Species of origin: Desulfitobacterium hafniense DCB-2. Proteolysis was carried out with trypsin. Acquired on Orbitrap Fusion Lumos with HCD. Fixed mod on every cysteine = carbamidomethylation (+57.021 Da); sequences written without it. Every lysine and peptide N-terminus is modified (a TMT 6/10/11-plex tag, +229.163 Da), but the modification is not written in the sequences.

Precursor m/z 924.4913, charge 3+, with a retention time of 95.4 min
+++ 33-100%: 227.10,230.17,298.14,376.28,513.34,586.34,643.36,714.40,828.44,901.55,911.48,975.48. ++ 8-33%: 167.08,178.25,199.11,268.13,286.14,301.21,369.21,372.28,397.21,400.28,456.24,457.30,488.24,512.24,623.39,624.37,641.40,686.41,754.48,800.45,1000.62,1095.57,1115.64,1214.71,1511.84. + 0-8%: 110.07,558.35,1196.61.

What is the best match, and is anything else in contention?
AVGEGANM[Oxidation]PSTPEAVDVFLQHK
Match confidence: very strong, 99%

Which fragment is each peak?
  828.44 b7
  513.34 y2
  376.28 y1
  230.17 whole tag
  714.40 b6
  643.36 b5
  975.48 b8
  586.34 b4
  901.55 y5
  227.10 PE internal
  911.48 b8-CH4SO
  298.14 PEA internal
  512.24 PSTPE internal
  641.40 y3
  754.48 y4
  301.21 b1
  400.28 b2
  1115.64 y7
  1000.62 y6
  624.37 y3-NH3
  1511.84 y11
  268.13 VGE-H2O internal
  199.11 TP internal
  457.30 b3
  800.45 a7
  686.41 a6
  372.28 a2
  286.14 VGE internal
  397.21 PEAV internal
  1095.57 b10-CH4SO
  1214.71 y8
  623.39 y3-H2O
  110.07 imm(H)
  558.35 a4
  1196.61 b11-CH4SO

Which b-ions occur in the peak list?
b1, b2, b3, b4, b5, b6, b7 and b8.

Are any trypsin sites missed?
Count: 0.

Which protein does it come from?
Glutamate dehydrogenase (Dhaf_4852, B8G0B1), residues 338 to 359.